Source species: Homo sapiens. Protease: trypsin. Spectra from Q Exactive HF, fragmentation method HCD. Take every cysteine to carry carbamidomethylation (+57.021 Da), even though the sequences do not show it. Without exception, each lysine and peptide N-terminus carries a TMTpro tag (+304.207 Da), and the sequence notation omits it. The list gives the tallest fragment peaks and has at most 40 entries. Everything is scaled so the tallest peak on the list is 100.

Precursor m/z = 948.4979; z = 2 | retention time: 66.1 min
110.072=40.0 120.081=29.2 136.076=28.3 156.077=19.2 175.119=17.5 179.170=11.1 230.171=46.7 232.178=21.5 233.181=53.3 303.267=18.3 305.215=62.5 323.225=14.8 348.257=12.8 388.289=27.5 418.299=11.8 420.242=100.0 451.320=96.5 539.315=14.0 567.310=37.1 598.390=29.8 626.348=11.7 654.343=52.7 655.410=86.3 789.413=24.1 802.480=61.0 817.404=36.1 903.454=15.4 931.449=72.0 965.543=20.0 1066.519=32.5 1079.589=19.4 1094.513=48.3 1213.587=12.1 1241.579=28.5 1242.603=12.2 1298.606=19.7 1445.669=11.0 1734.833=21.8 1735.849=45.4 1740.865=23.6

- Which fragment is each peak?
  451.320 [y1 +K], 598.390 [y2 +F], 655.410 [y3 +G], 802.480 [y4 +F], 965.543 [y5 +Y], 1079.589 [y6 +N], 420.242 [b1 +D], 567.310 [b2 +F], 654.343 [b3 +S], 817.404 [b4 +Y], 931.449 [b5 +N], 1094.513 [b6 +Y], 1241.579 [b7 +F], 1298.606 [b8 +G], 1445.669 [b9 +F], 539.315 [a2], 626.348 [a3], 789.413 [a4], 903.454 [a5], 1066.519 [a6], 1213.587 [a7], 120.081 [immonium F], 136.076 [immonium Y], 305.215 [intact tag]

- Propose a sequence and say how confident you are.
  1. DFSYNYFGFK (99%)

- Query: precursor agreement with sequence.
  theoretical_mz=948.4948; error=+3.3 ppm.